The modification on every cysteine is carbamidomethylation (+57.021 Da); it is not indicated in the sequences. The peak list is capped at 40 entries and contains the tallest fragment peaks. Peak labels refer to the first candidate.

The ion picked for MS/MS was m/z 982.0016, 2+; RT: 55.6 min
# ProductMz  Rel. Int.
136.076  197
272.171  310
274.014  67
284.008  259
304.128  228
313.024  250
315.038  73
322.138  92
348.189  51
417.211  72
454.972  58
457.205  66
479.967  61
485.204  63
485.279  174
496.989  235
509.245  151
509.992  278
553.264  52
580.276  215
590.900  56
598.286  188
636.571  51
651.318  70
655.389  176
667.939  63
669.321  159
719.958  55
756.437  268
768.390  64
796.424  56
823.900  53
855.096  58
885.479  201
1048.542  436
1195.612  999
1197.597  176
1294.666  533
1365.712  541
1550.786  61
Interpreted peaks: imm Y (136.076), y2 (272.171), b3-H2O (304.128), b3 (322.138), internal YLA (348.189), a4 (457.205), b4 (485.204), y4 (485.279), b5-H2O (580.276), b5 (598.286), b6-H2O (651.318), y6 (655.389), b6 (669.321), y7 (756.437), b7 (768.390), y8 (885.479), y9 (1048.542), y10 (1195.612), y11 (1294.666), y12 (1365.712)
Assignment: ASYYLAVFYETGLNVPR (99%)
Formula: C93H135N21O26 | Bond coverage: 11 of 16 | Protein match: Protein sel-1 homolog 3 (SEL1L3, Q68CR1) | Protein positions: 572-588 | Precursor neutral mass: 1961.989 Da

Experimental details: Sample species: Homo sapiens. Digestion of the proteins employed trypsin. Dissociation method: HCD.